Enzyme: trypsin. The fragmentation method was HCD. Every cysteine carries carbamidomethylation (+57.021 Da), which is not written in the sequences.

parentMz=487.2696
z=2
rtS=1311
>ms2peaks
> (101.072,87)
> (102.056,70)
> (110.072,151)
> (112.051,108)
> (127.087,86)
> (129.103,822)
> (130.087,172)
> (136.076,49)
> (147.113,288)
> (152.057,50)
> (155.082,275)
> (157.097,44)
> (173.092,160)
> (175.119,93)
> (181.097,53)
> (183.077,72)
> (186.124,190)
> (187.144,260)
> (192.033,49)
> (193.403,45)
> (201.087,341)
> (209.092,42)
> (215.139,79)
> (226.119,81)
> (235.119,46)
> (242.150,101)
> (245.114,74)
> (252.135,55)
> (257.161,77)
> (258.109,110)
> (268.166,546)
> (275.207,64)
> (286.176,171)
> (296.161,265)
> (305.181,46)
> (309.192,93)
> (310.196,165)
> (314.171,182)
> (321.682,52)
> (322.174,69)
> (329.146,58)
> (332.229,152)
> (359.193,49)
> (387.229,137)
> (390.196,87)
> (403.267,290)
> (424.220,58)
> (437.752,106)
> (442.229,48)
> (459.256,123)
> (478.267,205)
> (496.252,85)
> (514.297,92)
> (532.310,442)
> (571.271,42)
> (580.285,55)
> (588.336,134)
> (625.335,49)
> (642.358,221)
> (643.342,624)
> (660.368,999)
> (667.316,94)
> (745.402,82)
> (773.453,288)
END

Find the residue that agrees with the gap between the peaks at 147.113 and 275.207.
Observed 128.094, residue mass 128.095, matched to lysine (K).

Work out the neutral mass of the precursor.
Using (m/z − 1.00728) × 2, the mass is 972.525 Da.

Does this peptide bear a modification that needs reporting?
Yes. To be listed: acetylation on the N-terminus.

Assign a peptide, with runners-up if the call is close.
[+42.0106]-GTIQEAGKK
Confidence: secure
Alternative assignments: none

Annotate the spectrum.
101.07  Imm-Q
102.06  Imm-E
129.10  y1-H2O
130.09  y1-NH3
147.11  y1
173.09  a2
183.08  b2-H2O
186.12  internal GK
187.14  internal TI-CO
201.09  b2
215.14  internal TI
242.15  internal IQ
257.16  internal AGK
258.11  internal QE
275.21  y2
286.18  a3
296.16  b3-H2O
314.17  b3
321.68  y6-H2O^2
322.17  y6-NH3^2
329.15  internal QEA
332.23  y3
387.23  y7^2
403.27  y4
424.22  b4-H2O
437.75  y8^2
442.23  b4
478.27  precursor-H2O^2
514.30  y5-H2O
532.31  y5
571.27  b5
642.36  y6-H2O
643.34  y6-NH3
660.37  y6
773.45  y7